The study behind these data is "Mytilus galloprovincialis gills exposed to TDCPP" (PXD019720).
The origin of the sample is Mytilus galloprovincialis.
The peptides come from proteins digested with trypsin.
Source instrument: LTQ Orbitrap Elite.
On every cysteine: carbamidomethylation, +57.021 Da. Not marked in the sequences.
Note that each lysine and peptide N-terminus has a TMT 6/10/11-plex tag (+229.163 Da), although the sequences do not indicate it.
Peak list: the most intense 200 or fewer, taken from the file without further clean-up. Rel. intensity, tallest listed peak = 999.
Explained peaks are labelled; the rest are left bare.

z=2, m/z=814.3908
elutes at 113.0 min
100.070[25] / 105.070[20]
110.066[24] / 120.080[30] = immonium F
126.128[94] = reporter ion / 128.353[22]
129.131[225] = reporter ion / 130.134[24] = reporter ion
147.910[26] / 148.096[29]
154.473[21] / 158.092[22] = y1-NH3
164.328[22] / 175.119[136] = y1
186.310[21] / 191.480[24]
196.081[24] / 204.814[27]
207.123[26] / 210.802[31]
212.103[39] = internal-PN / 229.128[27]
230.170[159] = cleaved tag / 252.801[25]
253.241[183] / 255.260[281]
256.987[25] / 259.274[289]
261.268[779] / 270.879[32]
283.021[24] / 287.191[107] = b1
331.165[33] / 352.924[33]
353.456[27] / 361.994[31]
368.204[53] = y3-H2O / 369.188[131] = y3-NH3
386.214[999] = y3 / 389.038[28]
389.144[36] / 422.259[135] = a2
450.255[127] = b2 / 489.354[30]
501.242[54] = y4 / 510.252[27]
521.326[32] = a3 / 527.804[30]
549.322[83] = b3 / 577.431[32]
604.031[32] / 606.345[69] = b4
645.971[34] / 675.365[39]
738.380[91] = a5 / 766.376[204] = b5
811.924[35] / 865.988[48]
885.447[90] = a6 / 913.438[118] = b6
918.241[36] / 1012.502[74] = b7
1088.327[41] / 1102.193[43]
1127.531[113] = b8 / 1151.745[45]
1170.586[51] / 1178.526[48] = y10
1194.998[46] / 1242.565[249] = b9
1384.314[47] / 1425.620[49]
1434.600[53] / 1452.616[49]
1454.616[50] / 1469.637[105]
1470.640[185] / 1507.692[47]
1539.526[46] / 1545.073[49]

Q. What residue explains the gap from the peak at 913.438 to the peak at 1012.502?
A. A difference of 99.064 is observed; it matches valine (V), residue mass 99.068.

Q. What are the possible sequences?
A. GYVGCFVDDPNR 0.99

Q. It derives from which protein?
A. WSC domain-containing protein (MGAL_10B067460, A0A8B6EF31), residues 66 to 77.

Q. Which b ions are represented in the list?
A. b1, b2, b3, b4, b5, b6, b7, b8 and b9.